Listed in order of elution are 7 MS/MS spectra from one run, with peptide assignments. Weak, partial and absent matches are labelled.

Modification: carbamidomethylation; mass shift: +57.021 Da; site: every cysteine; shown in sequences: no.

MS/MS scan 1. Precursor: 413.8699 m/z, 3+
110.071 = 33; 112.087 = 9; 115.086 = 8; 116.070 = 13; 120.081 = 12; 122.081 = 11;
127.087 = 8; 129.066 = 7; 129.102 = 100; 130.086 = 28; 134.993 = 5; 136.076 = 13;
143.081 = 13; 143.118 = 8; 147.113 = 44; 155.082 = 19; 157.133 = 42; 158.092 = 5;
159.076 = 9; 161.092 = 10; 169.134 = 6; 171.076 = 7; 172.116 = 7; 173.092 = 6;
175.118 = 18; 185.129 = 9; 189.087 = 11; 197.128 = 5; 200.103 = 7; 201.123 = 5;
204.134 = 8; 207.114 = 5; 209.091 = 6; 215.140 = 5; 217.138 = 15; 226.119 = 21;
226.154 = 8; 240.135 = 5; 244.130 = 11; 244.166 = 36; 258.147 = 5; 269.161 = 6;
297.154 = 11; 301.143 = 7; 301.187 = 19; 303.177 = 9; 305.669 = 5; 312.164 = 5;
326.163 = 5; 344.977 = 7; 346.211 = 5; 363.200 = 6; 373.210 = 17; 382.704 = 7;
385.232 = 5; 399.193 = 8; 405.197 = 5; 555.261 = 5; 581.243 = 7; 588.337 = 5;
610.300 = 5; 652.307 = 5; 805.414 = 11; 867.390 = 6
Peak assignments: 147.11 (y1 +K) | 185.13 (b2 +AL) | 373.21 (b4 +ST) | 867.39 (b8) | 129.10 (y1-H2O) | 130.09 (y1-NH3) | 258.15 (y2-H2O) | 157.13 (a2) | 244.17 (a3) | 110.07 (H immonium)
Proposed peptide: ALSTNNEHPEK - 0.75 / something unlisted - 0.25

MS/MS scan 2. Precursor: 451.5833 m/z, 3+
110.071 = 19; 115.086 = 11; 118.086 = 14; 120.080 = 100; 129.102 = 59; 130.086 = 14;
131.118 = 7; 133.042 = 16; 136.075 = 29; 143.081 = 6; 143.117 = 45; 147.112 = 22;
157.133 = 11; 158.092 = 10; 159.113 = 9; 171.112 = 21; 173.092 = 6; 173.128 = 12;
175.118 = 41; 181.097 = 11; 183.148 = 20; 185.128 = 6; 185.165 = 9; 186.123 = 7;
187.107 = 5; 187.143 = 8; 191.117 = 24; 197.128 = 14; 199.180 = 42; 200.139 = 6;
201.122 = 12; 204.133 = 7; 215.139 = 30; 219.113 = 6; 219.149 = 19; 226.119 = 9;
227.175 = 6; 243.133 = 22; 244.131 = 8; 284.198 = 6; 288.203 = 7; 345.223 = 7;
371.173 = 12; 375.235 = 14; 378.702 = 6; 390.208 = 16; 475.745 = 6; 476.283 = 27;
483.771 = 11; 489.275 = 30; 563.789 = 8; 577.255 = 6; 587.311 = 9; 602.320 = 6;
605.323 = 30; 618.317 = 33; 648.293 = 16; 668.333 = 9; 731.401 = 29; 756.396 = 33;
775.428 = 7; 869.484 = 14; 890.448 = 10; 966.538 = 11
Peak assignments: 175.12 (y1 +R) | 200.14 (b2 +KA) | 756.40 (b7) | 378.70 (b7++) | 869.48 (b8 +L) | 158.09 (y1-NH3) | 668.33 (b6-NH3) | 110.07 (H immonium)
Proposed peptide: KARVDDALHATR - 0.50 / something unlisted - 0.50
Probably mixed in: AFDKDAVETSLR [z=3] - 219.11 (b2) | 288.20 (y2) | 375.24 (y3) | 476.28 (y4) | 605.32 (y5) | 648.29 (b6) | 775.43 (y7)

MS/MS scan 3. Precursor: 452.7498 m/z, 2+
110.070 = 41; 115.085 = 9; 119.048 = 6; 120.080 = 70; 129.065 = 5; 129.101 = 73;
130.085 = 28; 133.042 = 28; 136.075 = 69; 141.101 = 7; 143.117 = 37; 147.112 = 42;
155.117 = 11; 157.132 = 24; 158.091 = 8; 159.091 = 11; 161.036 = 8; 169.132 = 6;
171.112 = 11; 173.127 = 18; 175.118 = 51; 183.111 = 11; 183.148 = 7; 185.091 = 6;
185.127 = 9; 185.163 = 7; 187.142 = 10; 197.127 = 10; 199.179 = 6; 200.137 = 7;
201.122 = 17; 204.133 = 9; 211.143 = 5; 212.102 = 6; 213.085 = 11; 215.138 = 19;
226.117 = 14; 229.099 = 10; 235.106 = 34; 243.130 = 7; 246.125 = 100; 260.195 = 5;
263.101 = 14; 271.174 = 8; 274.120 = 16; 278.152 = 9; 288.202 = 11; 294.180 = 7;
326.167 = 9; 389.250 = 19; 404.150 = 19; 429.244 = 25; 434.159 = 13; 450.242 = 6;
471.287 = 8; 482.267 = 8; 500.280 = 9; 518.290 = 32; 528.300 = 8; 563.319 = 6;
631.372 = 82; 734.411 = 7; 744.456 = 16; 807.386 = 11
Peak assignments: 175.12 (y1 +R) | 288.20 (y2 +I) | 389.25 (y3 +T) | 518.29 (y4 +E) | 631.37 (y5 +L) | 744.46 (y6 +L) | 274.12 (b2 +CL) | 158.09 (y1-NH3) | 271.17 (y2-NH3) | 500.28 (y4-H2O) | 133.04 (a1) | 246.13 (a2)
Proposed peptide: CLLETIR - 0.95
Chemical formula: C38H69N11O12S
Theoretical neutral mass: 903.4848 Da
Mass error: +0.3 ppm

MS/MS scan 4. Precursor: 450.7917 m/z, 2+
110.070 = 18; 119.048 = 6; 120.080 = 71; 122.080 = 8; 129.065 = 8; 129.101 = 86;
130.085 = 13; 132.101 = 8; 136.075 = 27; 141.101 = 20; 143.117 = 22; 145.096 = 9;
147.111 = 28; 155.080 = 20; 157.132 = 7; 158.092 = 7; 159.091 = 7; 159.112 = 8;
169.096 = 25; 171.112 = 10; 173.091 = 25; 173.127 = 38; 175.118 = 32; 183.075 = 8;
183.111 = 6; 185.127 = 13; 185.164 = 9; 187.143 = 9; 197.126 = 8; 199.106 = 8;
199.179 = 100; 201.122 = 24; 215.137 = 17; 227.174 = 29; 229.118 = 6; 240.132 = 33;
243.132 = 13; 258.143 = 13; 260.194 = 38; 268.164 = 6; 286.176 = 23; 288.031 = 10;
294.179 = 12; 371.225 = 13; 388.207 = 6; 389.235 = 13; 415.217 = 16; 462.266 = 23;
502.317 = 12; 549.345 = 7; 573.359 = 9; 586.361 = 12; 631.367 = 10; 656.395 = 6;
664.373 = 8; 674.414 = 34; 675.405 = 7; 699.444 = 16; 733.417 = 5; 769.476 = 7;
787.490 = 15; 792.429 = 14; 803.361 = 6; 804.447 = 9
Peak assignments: 147.11 (y1 +K) | 389.24 (y3 +LE) | 502.32 (y4 +I) | 787.49 (y7 +TAI) | 215.14 (b2 +IT) | 286.18 (b3 +A) | 129.10 (y1-H2O) | 130.09 (y1-NH3) | 258.14 (y2-H2O) | 371.23 (y3-H2O) | 769.48 (y7-H2O) | 197.13 (b2-H2O) | 268.16 (b3-H2O) | 187.14 (a2)
Proposed peptide: ITAIILEK - 0.70 / ILTALEKI - 0.10 / LIATILEK - 0.10
The fragments do not clearly separate these candidates.

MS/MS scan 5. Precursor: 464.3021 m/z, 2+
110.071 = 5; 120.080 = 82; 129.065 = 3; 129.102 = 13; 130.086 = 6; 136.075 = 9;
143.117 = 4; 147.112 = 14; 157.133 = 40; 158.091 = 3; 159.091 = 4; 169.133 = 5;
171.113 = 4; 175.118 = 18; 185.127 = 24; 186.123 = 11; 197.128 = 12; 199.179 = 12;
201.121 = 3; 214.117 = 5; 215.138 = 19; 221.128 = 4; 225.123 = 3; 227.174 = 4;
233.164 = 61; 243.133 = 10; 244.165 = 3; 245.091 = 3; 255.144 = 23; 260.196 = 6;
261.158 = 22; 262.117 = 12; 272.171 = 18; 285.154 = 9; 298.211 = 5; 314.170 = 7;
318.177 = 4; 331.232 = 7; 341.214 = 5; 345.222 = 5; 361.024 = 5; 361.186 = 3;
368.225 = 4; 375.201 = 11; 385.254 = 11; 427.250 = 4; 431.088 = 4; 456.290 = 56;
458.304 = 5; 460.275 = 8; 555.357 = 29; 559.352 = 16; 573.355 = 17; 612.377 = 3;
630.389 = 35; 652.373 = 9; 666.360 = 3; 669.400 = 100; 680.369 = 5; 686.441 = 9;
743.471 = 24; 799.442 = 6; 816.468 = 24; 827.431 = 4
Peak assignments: 175.12 (y1 +R) | 345.22 (y3 +GL) | 458.30 (y4 +L) | 559.35 (y5 +T) | 630.39 (y6 +A) | 743.47 (y7 +I) | 185.13 (b2 +AL) | 298.21 (b3 +I) | 158.09 (y1-NH3) | 612.38 (y6-H2O) | 157.13 (a2)
Proposed peptide: ALIATLGLR - 0.95
Chemical formula: C42H78N12O11
Theoretical neutral mass: 926.5913 Da
Mass error: -1.8 ppm

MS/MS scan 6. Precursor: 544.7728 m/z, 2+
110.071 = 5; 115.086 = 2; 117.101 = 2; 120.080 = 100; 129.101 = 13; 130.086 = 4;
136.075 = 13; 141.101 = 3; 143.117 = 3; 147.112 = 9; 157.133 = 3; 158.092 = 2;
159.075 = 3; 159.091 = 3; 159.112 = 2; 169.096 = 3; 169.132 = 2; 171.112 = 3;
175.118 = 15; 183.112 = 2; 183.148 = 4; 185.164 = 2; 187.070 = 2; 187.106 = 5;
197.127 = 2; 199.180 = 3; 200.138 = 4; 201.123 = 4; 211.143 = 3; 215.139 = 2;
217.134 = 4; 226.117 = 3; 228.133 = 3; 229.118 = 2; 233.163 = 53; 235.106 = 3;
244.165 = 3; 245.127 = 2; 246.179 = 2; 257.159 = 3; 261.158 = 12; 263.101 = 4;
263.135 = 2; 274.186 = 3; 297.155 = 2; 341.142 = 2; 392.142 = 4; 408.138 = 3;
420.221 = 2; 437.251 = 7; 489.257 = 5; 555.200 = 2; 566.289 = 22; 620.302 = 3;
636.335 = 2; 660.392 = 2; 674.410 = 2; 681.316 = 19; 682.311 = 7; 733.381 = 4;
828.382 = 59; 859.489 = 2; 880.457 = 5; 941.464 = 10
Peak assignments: 175.12 (y1 +R) | 274.19 (y2 +V) | 437.25 (y3 +Y) | 566.29 (y4 +E) | 681.32 (y5 +D) | 828.38 (y6 +F) | 941.46 (y7 +L) | 261.16 (b2 +FL) | 158.09 (y1-NH3) | 257.16 (y2-NH3) | 420.22 (y3-NH3) | 233.16 (a2) | 235.11 (int FD-CO) | 263.10 (int FD) | 263.14 (int YV) | 392.14 (int FDE) | 408.14 (int DEY) | 120.08 (F immonium) | 136.08 (Y immonium)
Proposed peptide: FLFDEYVR - 0.99
Chemical formula: C53H73N11O14
Theoretical neutral mass: 1087.5338 Da
Mass error: -2.6 ppm

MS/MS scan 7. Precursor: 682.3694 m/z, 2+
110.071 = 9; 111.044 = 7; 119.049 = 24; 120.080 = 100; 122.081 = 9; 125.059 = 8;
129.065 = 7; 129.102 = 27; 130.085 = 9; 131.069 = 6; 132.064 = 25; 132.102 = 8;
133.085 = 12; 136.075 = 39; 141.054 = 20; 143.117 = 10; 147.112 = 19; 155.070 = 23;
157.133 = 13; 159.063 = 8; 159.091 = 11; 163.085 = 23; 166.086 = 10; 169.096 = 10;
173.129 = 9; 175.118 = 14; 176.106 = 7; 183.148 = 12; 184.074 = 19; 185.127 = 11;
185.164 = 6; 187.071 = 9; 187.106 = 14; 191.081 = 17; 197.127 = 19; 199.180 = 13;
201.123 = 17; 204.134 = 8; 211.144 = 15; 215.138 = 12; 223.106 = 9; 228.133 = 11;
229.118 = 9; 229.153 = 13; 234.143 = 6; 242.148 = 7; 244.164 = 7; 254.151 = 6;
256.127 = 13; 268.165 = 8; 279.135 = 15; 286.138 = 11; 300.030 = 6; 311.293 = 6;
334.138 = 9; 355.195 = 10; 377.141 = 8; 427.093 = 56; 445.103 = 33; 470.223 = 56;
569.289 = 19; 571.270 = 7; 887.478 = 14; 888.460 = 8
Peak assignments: none
Proposed peptide: none found

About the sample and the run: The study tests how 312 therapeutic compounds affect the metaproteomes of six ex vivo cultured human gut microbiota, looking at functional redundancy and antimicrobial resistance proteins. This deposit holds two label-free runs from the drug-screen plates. The sample: organism: human gut metagenome; material: feces (ex vivo cultured gut microbiota). The peptides come from proteins digested with trypsin. Measured on Orbitrap Exploris 480 (HCD).